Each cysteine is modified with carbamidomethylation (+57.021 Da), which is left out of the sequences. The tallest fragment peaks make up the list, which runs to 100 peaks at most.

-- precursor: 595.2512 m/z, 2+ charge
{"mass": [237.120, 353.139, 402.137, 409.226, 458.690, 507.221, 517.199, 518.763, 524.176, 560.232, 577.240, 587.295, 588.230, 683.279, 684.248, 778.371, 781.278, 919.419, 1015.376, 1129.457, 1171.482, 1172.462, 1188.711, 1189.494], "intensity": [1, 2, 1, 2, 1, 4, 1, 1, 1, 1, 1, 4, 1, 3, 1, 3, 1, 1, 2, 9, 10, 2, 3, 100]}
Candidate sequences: {"AWIDAADYAR with a calcium ion in place of two protons (+37.947 Da); the site is not settled": 0.30}
Neutral mass: 1188.488 Da
Interpreted peaks:
409.226: y3 +YAR
524.176: b4
781.278: b7 +AAD
1015.376: b9 +YA
507.221: y4-NH3
1189.494: prec

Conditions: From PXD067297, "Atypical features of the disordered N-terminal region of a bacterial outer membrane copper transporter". This one is from Caulobacter vibrioides NA1000. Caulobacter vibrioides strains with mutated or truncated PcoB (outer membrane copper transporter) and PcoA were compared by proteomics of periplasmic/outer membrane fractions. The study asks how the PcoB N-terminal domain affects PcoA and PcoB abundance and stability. Recorded for this sample: strain: NA1000; medium: PYE. The protease here was trypsin. Measurements were performed with timsTOF Pro as the instrument.